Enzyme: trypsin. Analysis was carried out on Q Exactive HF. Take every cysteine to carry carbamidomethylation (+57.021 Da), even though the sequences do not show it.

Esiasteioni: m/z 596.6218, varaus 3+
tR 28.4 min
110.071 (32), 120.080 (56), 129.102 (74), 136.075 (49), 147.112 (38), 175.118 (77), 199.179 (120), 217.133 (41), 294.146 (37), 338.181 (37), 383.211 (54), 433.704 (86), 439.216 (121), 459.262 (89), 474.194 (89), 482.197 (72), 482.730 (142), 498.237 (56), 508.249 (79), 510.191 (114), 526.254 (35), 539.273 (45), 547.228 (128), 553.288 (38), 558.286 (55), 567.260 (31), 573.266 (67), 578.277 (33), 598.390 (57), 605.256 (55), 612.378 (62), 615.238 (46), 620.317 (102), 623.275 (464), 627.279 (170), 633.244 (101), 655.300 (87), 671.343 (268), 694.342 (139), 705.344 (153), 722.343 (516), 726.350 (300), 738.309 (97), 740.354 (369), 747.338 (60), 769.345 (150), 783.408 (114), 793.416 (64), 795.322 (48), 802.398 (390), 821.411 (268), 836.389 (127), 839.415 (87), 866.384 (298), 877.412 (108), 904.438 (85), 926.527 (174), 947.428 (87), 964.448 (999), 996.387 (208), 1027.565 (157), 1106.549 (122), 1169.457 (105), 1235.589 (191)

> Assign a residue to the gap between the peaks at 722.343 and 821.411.
Taking the difference yields 99.068, in agreement with valine (V), residue mass 99.068.

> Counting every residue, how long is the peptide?
Residue count: 16.

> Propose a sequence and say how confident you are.
DAEGHLVVTPFNDVM[Oxidation]K - firm

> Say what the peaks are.
H immonium	110.071
F immonium	120.080
y_1-H2O	129.102
y_1	147.112
y_2	294.146
y_7++	433.704
internal-PFND	474.194
a_5	482.197
b_5	510.191
y_5-CH4SO	558.286
internal-PFNDV	573.266
b_6	623.275
b_7	722.343
y_6	769.345
a_8	793.416
y_7-CH4SO	802.398
b_8	821.411
b_9-H2O	904.438

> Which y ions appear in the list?
y1, y2, y6 and y7.